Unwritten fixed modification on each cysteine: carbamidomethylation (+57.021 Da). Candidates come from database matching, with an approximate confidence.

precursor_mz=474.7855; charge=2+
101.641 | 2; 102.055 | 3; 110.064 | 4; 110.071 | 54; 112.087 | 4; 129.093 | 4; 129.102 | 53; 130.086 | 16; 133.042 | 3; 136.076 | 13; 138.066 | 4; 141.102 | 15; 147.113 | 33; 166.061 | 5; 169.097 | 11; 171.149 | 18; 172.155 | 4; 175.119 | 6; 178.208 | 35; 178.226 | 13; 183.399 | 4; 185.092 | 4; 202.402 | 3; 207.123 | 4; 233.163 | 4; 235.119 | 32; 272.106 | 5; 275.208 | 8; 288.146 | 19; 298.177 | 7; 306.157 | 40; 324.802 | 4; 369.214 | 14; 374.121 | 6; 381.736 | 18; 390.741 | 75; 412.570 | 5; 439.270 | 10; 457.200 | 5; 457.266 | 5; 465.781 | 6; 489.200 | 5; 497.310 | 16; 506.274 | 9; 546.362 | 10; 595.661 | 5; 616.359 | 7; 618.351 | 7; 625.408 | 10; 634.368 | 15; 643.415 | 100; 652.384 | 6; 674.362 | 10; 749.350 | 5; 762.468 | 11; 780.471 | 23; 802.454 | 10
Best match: APHPSLAKK
Reliability: confident, 99%
Close rivals: none close
Molecular formula: C43H73N13O11
Error: +1.3 ppm
Share of listed intensity explained: 73%
Bond coverage: 6 of 8
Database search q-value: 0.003
Peptide ends: one end was not made by the enzyme
Identified fragments:
- 147.113: y1
- 275.208: y2
- 546.362: y5
- 643.415: y6
- 780.471: y7
- 390.741: y7++
- 439.270: y8++
- 169.097: b2
- 306.157: b3
- 674.362: b7
- 802.454: b8
- 129.102: y1-H2O
- 130.086: y1-NH3
- 625.408: y6-H2O
- 762.468: y7-H2O
- 381.736: y7-H2O++
- 288.146: b3-H2O
- 141.102: a2
- 465.781: prec-H2O++
- 185.092: internal PS
- 207.123: internal PH-CO
- 235.119: internal PH
- 298.177: internal PSL
- 369.214: internal PSLA
- 497.310: internal PSLAK
- 110.071: imm H

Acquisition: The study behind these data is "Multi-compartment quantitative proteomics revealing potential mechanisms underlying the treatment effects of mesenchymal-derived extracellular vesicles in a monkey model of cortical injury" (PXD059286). Source species: Macaca mulatta. Conditions of this sample: material: depleted plasma; health: cortical injury of primary motor cortex; time: 14 days after injury (before second infusion). Peptides were produced with trypsin as the protease. Recorded with HCD fragmentation (instrument: Orbitrap Fusion Lumos).